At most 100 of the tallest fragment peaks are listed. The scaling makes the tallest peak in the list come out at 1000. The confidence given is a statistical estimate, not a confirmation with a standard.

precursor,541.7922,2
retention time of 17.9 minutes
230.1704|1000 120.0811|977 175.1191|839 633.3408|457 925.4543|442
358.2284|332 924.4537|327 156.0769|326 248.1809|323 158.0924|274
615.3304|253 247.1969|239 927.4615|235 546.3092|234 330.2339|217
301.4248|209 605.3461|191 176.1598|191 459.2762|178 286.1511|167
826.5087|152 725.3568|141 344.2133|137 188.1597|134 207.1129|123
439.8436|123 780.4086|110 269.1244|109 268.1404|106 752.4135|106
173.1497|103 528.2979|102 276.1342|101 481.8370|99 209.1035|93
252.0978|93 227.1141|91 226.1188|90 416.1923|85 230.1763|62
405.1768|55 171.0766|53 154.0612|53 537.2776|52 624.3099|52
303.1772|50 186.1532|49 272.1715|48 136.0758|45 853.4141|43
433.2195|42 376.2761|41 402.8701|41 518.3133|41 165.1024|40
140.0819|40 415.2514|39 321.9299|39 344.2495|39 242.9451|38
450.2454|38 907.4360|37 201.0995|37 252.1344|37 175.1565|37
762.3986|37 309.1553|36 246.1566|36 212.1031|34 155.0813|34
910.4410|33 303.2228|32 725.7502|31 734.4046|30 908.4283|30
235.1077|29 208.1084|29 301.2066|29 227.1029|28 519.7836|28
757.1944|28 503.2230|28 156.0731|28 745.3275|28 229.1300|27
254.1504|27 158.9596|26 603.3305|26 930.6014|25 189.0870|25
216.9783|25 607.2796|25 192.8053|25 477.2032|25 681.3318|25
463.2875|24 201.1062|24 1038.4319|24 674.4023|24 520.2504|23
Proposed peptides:
1) (tmt)-QTSSFQR | 99%
Calculated mass: 1081.5719 Da
Cleavages seen: 6 of 6
From protein: Diacylglycerol kinase eta (Dgkh, D3YXJ0)
Taxon: Mus musculus
Precursor neutral mass: 1081.570 Da
Annotated peaks: 230.1704 = tag ion; 120.0811 = imm. F; 175.1191 = y1; 633.3408 = b4; 358.2284 = b1; 158.0924 = y1-NH3; 615.3304 = b4-H2O; 546.3092 = b3; 330.2339 = a1; 605.3461 = a4; 459.2762 = b2; 286.1511 = y2-NH3; 725.3568 = y6; 780.4086 = b5; 752.4135 = a5; 528.2979 = b3-H2O; 537.2776 = y4; 624.3099 = y5; 303.1772 = y2; 433.2195 = y3-NH3; 518.3133 = a3; 450.2454 = y3; 762.3986 = b5-H2O; 607.2796 = y5-NH3; 520.2504 = y4-NH3

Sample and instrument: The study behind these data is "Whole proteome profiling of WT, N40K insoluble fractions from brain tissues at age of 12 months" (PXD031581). The sample was prepared from Mus musculus. Cleaved with trypsin. How were the spectra acquired? On Q Exactive HF, using HCD.